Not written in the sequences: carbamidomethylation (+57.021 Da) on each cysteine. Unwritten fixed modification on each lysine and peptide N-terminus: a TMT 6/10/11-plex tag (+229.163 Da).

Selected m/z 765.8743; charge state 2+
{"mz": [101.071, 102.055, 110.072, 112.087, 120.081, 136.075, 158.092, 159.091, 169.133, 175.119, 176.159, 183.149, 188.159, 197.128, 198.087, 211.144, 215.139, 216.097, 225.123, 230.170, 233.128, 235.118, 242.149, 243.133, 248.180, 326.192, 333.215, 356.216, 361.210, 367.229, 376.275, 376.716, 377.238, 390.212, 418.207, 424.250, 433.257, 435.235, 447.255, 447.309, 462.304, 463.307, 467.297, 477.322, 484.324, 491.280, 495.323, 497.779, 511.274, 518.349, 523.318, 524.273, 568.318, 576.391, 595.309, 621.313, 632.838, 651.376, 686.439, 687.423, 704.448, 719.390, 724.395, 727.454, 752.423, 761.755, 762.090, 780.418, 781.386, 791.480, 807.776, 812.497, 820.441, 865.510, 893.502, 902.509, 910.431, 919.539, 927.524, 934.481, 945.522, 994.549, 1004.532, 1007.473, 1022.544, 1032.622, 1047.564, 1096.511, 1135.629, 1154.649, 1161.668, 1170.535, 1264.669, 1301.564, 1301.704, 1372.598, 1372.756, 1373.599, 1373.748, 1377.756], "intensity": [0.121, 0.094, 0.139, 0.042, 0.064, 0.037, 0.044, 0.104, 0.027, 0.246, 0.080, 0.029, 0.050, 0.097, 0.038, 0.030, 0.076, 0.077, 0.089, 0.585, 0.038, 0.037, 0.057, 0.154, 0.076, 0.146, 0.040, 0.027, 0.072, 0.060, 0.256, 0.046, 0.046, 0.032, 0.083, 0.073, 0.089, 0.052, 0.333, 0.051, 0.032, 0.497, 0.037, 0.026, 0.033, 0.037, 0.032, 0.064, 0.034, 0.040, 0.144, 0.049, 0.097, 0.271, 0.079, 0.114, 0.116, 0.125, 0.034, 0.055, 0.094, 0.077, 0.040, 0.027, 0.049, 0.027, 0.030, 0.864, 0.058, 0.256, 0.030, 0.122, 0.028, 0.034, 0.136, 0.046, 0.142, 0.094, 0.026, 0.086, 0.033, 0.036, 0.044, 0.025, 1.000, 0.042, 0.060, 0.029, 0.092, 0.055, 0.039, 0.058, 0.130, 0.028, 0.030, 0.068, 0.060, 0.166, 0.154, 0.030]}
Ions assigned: 175.119 is y1 +R; 435.235 is y3 +PY; 621.313 is y4 +W; 1007.473 is y7 +AWE; 1170.535 is y8 +Y; 361.210 is b1 +M; 524.273 is b2 +Y; 595.309 is b3 +A; 781.386 is b4 +W; 910.431 is b5 +E; 1096.511 is b6 +W; 158.092 is y1-NH3; 418.207 is y3-NH3; 333.215 is a1; 102.055 is immonium E; 112.087 is immonium R-NH3; 136.075 is immonium Y; 159.091 is immonium W; 230.170 is cleaved tag
Candidate peptides: {"MYAWEWPYR": "90%"}
Elemental formula: C72[13C]4H100N15[15N]O16S
Cleavages seen: 7 of 8
From protein: Multidrug resistance-associated protein 4-like (NEMVEDRAFT_v1g115547, A7SEN5)
Position in protein: 293-301
Protein's organism: Nematostella vectensis
Neutral mass: 1529.734 Da

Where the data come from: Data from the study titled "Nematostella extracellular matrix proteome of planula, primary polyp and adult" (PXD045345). The sample derives from Nematostella vectensis. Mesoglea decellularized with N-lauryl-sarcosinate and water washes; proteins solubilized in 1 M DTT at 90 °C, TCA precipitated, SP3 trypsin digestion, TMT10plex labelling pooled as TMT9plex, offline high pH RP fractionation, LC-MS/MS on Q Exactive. Recorded for this sample: material: decellularized mesoglea (extracellular matrix). The protease here was trypsin. Recorded on Q Exactive.